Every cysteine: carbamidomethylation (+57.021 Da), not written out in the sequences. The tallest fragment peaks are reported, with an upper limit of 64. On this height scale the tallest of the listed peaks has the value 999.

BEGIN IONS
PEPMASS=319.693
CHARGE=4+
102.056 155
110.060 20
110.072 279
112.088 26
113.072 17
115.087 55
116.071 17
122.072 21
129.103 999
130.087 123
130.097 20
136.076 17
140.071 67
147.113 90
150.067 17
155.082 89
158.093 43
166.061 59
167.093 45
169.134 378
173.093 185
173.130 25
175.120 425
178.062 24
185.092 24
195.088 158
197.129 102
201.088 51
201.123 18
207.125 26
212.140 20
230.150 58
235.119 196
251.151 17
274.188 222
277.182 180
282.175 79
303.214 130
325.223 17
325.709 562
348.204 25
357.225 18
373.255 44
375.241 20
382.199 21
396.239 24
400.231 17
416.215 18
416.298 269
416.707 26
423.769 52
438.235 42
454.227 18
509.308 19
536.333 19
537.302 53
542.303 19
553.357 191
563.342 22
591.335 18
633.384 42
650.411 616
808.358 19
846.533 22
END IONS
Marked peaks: 175.120 = y1, 303.214 = y2, 416.298 = y3, 553.357 = y4, 277.182 = y4^2+, 650.411 = y5, 325.709 = y5^2+, 375.241 = y6^2+, 846.533 = y7, 423.769 = y7^2+, 201.088 = b2, 158.093 = y1-NH3, 536.333 = y4-NH3, 633.384 = y5-NH3, 173.093 = a2, 169.134 = PV-CO internal, 197.129 = PV internal, 207.125 = PH-CO internal, 212.140 = TK-H2O internal, 230.150 = TK internal, 235.119 = PH internal, 251.151 = HI internal, 325.223 = KPV internal, 348.204 = PHI internal, 102.056 = Imm-E, 110.072 = Imm-H, 112.088 = Imm-R-NH3
Peptide call: AETKPVPHIKR [very strong]
Chemical formula: C57H98N18O15 | Monoisotopic mass: 1274.7459 Da | Explained intensity: 61% | Backbone bonds with an ion: 8 of 10 | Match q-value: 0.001 | Protein match: Cytochrome c oxidase subunit 4, mitochondrial (cox-4, P06809) | Protein positions: 33-43 | Taxon: Neurospora crassa | Observed mass: 1274.743 Da | Termini: one end was not made by the enzyme | Order not fixed by the main ion series: A1-E2, T3-K4

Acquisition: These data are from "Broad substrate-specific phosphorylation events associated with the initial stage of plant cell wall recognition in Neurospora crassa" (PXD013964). Sample species: Neurospora crassa. Sample conditions: strain: FGSC 2489; genotype: wild type; medium: Vogel's salts, pre-grown on 2% sucrose; treatment: cellobiose; dose: 0.5%; time: 2 minute. The protease here was trypsin. Recorded on Q Exactive.